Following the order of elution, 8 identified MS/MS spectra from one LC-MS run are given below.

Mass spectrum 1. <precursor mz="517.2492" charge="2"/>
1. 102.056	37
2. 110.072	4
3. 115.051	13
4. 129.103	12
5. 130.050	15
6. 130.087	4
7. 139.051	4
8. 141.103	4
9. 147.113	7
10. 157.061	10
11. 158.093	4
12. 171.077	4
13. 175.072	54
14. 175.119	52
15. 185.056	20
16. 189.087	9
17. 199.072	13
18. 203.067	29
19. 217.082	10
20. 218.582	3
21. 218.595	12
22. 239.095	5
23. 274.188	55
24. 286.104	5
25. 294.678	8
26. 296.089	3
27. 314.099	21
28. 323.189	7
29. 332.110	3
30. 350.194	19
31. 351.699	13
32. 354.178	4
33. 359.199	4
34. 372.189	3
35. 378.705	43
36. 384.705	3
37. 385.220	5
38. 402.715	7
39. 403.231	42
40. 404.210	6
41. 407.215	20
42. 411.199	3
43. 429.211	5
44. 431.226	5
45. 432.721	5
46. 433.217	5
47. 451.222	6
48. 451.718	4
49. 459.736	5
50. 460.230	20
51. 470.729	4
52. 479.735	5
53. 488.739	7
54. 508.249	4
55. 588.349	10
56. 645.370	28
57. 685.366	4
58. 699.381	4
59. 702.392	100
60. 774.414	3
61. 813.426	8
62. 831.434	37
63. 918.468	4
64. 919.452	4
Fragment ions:
mz,ion
702.39,y5
274.19,y2
175.07,a2
175.12,y1
403.23,y3
831.43,y6
102.06,imm E
203.07,b2
645.37,y4
314.10,b3-H2O
185.06,b2-H2O
407.22,y6-H2O^2+
199.07,int. SE-H2O
351.70,y5^2+
217.08,int. SE
189.09,int. SE-CO
813.43,y6-H2O
323.19,y4^2+
451.22,y7-NH3^2+
459.74,y7^2+
429.21,int. EGK[+114.0429]
385.22,y3-H2O
508.25,parent-H2O^2+
354.18,int. K[+114.0429]E-H2O
685.37,y5-NH3
158.09,y1-NH3
918.47,y7
411.20,int. EGK[+114.0429]-H2O
372.19,int. K[+114.0429]E
332.11,b3
Interpretation: DSEGK[+114.0429]EVR
Estimated confidence: near certain, 99%
Close rivals: none

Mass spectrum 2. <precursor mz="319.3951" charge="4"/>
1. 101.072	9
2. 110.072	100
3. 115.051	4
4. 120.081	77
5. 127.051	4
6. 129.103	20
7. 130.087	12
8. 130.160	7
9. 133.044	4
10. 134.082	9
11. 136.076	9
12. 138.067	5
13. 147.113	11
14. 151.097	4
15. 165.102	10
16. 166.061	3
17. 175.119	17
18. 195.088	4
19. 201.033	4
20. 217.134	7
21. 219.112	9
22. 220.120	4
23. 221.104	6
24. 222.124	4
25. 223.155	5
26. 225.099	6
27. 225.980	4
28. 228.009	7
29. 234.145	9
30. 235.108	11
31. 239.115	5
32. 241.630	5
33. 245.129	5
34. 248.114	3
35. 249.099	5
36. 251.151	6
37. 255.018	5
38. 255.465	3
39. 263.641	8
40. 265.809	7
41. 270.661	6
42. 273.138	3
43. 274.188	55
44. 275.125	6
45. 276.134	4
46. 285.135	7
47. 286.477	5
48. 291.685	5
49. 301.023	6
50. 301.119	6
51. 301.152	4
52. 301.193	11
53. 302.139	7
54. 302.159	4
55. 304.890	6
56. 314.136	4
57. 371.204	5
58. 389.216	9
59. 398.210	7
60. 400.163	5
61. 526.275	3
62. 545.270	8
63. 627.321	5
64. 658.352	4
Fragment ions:
mz,ion
110.07,imm H
120.08,imm F
129.10,y1-H2O
130.09,y1-NH3
147.11,y1
234.15,y2
545.27,y5
285.14,int. FH
265.81,y7^3+
398.21,y7^2+
251.15,int. HI
225.10,int. SH
371.20,y3
223.16,int. HI-CO
400.16,b7-H2O^2+
133.04,imm C(cam)
220.12,y6^3+
658.35,y6
273.14,y5^2+
Interpretation: GC[+57.0215]DFHISSHSK
Estimated confidence: near certain, 99%
Close rivals: none

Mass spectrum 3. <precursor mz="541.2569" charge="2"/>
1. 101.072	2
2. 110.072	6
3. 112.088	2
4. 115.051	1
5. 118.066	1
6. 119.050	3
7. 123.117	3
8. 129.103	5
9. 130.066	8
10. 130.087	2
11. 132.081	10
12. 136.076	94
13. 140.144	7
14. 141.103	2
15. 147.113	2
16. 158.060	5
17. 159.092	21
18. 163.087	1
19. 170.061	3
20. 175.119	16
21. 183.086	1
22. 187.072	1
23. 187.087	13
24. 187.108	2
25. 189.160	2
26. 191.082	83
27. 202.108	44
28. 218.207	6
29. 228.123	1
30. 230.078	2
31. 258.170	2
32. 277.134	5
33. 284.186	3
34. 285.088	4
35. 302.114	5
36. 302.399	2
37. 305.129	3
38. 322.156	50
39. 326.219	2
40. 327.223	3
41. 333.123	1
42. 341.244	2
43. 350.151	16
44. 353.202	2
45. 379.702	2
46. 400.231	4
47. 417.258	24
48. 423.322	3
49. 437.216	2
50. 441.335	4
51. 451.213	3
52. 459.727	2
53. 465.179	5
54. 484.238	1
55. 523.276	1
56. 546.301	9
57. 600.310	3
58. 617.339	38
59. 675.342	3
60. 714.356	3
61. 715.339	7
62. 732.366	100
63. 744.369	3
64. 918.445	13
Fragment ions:
mz,ion
732.37,y5
136.08,imm Y
322.16,a2
617.34,y4
417.26,y2
159.09,imm W
175.12,y1
350.15,b2
918.45,y6
546.30,y3
715.34,y5-NH3
302.11,int. WD
465.18,b3
400.23,y2-NH3
714.36,y5-H2O
451.21,y6-NH3^2+
600.31,y4-NH3
459.73,y6^2+
112.09,imm R-NH3
187.07,int. DA
Interpretation: YWDAEK[+114.0429]R
Estimated confidence: near certain, 99%
Close rivals: none

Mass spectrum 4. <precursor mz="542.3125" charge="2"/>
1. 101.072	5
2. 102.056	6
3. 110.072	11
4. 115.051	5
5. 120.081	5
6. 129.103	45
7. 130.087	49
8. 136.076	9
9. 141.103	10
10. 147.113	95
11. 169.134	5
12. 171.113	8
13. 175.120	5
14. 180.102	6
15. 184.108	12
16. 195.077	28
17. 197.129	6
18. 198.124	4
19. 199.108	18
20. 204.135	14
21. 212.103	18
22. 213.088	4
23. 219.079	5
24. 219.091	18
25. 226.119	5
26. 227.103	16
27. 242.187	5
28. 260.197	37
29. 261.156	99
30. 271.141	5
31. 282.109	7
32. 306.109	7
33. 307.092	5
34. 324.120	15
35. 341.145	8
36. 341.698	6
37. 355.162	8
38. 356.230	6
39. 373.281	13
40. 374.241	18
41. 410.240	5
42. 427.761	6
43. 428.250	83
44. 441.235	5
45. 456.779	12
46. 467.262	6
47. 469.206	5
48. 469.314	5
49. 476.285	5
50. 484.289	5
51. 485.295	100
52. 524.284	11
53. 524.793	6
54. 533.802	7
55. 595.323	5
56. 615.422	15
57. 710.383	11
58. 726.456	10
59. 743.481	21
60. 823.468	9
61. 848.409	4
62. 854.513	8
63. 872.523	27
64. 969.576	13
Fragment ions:
mz,ion
485.30,y7^2+
147.11,y1
428.25,y6-NH3^2+
130.09,y1-NH3
129.10,y1-H2O
260.20,y2
195.08,b2-NH3
872.52,y6
743.48,y5
199.11,int. PE-CO
212.10,b2
227.10,int. PE
615.42,y4
324.12,b3-NH3
969.58,y7
373.28,y3
184.11,a2
710.38,int. PEQK[+114.0429]I
726.46,y5-NH3
823.47,int. PEQK[+114.0429]II
854.51,y6-H2O
355.16,int. PEQ
341.15,b3
533.80,parent-NH3^2+
356.23,int. K[+114.0429]I
102.06,imm E
427.76,y6-H2O^2+
101.07,imm Q
469.31,int. K[+114.0429]II
469.21,b4
476.29,y7-H2O^2+
484.29,int. QK[+114.0429]I
242.19,y2-H2O
Interpretation: NPEQK[+114.0429]IIK
Estimated confidence: near certain, 99%
Close rivals: none

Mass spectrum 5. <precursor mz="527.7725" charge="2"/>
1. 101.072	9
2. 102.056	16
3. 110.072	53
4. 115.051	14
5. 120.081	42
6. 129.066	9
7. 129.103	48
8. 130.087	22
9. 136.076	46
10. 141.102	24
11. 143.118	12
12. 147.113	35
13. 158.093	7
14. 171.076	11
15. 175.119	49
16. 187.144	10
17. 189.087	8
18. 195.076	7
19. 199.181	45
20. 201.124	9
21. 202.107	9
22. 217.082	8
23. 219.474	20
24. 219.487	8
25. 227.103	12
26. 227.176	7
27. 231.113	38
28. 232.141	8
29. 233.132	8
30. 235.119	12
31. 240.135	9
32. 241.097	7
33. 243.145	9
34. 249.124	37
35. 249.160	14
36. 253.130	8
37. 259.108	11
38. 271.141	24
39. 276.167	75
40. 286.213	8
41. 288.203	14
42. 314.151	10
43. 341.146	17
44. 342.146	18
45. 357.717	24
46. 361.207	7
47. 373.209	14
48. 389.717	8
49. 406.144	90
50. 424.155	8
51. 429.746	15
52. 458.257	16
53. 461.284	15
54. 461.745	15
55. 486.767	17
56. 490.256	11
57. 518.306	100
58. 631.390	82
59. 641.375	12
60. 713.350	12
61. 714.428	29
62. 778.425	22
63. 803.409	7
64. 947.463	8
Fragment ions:
mz,ion
518.31,y3
406.14,b3-H2O
631.39,y4
276.17,y2
175.12,y1
120.08,imm F
249.12,a2
714.43,y5-CH4SO
357.72,y5-CH4SO^2+
778.43,y5
102.06,a1
259.11,b2-H2O
424.16,b3
389.72,y5^2+
158.09,y1-NH3
Interpretation: EFM[+15.9949]IK[+114.0429]TR
Estimated confidence: near certain, 99%
Close rivals: none

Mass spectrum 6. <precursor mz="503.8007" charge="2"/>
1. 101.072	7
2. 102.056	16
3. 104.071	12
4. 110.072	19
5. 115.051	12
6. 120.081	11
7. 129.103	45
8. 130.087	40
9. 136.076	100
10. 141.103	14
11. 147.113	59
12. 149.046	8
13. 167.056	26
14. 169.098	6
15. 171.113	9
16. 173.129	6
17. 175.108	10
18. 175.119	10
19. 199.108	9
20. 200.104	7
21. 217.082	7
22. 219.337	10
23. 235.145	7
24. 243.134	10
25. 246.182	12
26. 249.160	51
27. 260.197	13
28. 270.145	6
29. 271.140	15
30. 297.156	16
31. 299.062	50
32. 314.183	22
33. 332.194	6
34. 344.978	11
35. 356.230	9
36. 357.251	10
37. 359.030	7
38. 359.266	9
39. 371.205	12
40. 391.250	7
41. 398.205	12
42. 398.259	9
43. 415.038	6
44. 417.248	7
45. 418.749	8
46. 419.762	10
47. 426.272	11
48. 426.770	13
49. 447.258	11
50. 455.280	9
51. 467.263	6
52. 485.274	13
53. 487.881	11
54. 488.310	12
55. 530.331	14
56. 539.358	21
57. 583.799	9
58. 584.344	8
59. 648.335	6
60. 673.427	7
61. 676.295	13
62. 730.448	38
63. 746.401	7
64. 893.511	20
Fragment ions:
mz,ion
136.08,imm Y
147.11,y1
249.16,a2
129.10,y1-H2O
130.09,y1-NH3
730.45,y5
893.51,y6
102.06,imm E
485.27,int. K[+114.0429]EL
246.18,y2
488.31,y4
447.26,y6^2+
359.27,y3
584.34,int. K[+114.0429]ELV
467.26,int. K[+114.0429]EL-H2O
648.34,b4
Interpretation: LYK[+114.0429]ELVK
Estimated confidence: near certain, 99%
Close rivals: none

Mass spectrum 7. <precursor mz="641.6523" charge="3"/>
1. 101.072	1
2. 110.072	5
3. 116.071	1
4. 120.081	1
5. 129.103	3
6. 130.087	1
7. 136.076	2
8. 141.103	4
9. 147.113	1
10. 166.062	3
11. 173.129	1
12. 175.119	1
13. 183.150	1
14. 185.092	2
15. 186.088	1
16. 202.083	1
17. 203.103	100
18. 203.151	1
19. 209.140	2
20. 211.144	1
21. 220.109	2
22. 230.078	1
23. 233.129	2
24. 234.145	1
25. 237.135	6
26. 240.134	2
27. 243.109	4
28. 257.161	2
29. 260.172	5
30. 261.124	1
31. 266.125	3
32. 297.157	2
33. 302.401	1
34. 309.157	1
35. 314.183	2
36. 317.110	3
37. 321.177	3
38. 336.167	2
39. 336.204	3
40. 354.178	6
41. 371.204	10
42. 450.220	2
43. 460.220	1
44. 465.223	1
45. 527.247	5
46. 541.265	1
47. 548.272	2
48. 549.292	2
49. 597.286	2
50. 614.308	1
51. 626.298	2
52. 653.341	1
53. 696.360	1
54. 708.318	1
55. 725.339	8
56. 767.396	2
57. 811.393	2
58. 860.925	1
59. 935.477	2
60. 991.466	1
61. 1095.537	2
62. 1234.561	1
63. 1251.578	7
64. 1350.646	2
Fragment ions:
mz,ion
203.10,y2
371.20,b2
725.34,int. PYAQHQ
354.18,b2-NH3
110.07,imm H
527.25,int. PLSND
317.11,int. SND
266.13,int. QH
811.39,b13^2+
136.08,imm Y
1095.54,b8
185.09,y2-H2O
548.27,b8^2+
233.13,int. PY-CO
465.22,int. AQHQ
183.15,int. PL-CO
261.12,int. PY
211.14,int. PL
460.22,int. QPYA
653.34,b10^2+
860.93,b14^2+
202.08,int. SN
230.08,int. ND
101.07,imm Q
Interpretation: K[+114.0429]QPYAQHQPLSNDVPS
Estimated confidence: very likely, 90%
Close rivals: none

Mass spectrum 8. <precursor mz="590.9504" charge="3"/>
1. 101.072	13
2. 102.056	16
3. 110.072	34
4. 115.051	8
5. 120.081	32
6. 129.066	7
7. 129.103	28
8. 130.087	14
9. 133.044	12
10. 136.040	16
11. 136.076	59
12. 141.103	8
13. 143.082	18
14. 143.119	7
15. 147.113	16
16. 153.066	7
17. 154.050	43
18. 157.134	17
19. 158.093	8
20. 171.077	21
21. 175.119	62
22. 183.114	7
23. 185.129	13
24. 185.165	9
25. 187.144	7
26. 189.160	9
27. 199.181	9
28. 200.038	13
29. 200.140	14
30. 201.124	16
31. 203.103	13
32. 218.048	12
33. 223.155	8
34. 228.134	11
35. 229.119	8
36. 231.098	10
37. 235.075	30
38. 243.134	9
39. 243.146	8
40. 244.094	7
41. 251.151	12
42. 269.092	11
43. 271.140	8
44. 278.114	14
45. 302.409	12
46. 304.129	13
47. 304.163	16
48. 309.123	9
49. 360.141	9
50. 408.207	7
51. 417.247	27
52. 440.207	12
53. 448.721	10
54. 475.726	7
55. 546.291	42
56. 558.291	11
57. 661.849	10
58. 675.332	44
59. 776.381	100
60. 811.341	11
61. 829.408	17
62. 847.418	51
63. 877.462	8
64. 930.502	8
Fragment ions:
mz,ion
776.38,y6
175.12,y1
136.08,imm Y
847.42,y7
675.33,y5
546.29,y4
235.08,b2
417.25,y3
171.08,b2-CH4SO
829.41,y7-H2O
157.13,int. LA-CO
102.06,imm E
304.16,y2
278.11,int. YN
200.14,int. NL-CO
185.13,int. LA
203.10,int. TE-CO
228.13,int. NL
811.34,b6
231.10,int. TE
360.14,int. TEE
243.13,int. EI
158.09,y1-NH3
Interpretation: SM[+15.9949]GK[+114.0429]YNLATEEIER
Estimated confidence: near certain, 99%
Close rivals: none

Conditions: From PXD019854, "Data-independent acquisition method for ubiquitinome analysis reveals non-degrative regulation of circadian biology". The sample is from Homo sapiens. Conditions of this sample: strain: U2OS; material: cells; treatment: MG132 (proteasome inhibitor); dose: 10 µM; time: 4 h; medium: DMEM with 10% fetal bovine serum; extract: diGly (K-ε-GG) antibody enrichment; fraction: pool P2. Protease used: trypsin. The instrument in this experiment was Q Exactive; ions were fragmented by HCD.